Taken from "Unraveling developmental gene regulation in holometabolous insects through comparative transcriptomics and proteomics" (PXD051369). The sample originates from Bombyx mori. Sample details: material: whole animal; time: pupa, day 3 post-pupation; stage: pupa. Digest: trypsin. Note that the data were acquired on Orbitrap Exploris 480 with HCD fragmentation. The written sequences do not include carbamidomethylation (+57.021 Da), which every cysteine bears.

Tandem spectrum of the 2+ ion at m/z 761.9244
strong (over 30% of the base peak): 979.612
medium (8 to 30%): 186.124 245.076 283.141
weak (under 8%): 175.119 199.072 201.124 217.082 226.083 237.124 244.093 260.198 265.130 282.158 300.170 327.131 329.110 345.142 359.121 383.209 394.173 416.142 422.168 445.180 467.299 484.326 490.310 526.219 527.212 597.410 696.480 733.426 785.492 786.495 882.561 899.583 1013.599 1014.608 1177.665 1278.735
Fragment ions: {"y8": 979.612, "int(GK)": 186.124, "b2": 245.076, "y4": 484.326, "y1": 175.119, "y5": 597.410, "b4": 416.142, "int(EN-H2O)": 226.083, "y7": 882.561, "a2": 217.082, "y6": 696.480, "int(EN)": 244.093, "int(NGK)": 300.170, "b3": 359.121, "b5-NH3": 527.212, "int(PWV)": 383.209, "y4-NH3": 467.299, "y8++": 490.310}
Best hit: DENGKPWVLPIVR
Conf.: high
Not ruled out: nothing close
Modifications: none
Error: +2.5 ppm
Matched intensity: 69%
Species: Bombyx mori
Precursor neutral mass: 1521.834 Da
Order taken from the database: D1-E2, P10-V12